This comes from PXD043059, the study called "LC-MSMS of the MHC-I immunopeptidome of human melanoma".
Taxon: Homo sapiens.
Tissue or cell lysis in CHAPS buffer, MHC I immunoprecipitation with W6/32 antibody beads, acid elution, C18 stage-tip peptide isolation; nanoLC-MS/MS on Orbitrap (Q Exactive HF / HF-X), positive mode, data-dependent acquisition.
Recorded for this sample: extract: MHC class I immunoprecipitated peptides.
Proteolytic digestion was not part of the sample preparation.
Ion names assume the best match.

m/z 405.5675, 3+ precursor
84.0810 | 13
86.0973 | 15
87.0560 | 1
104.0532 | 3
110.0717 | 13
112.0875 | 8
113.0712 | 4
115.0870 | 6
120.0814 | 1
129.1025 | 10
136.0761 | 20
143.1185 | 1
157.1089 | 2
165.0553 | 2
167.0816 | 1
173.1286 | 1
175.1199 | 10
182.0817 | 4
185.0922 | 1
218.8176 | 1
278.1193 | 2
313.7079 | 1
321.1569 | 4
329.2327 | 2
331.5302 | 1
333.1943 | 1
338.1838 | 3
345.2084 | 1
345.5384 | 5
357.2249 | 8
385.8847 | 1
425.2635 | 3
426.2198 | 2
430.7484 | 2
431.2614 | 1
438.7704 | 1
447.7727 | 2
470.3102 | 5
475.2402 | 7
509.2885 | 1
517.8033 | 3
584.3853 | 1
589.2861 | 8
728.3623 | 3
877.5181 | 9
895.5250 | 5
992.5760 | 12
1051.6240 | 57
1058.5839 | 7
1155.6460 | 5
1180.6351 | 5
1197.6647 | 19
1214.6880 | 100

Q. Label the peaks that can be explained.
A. immonium L/I (86.0973); immonium N (87.0560); immonium H (110.0717); immonium R-NH3 (112.0875); immonium Y (136.0761); y1+ (182.0817); b5++ (313.7079); y2-NH3+ (321.1569); a3+ (329.2327); y2+ (338.1838); b3+ (357.2249); b7-NH3++ (430.7484); b4+ (470.3102); y3+ (475.2402); y4+ (589.2861); y5-NH3+ (728.3623); b7+ (877.5181); y8+ (1058.5839); precursor+ (1214.6880)

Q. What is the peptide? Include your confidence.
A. RSILRNHRY
Match probability: 0.99

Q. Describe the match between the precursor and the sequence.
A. Expected m/z 405.5670; deviation +1.2 ppm.

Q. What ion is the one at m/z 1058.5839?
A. You are looking at y8+ at m/z 1058.5839, which corresponds to the last 8 residues (SILRNHRY), charge 1+.

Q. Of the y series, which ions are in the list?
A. y1, y2, y3, y4 and y8.

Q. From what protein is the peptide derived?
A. Serine/threonine-protein phosphatase 4 regulatory subunit 3A (PPP4R3A, Q6IN85), residues 660 to 668.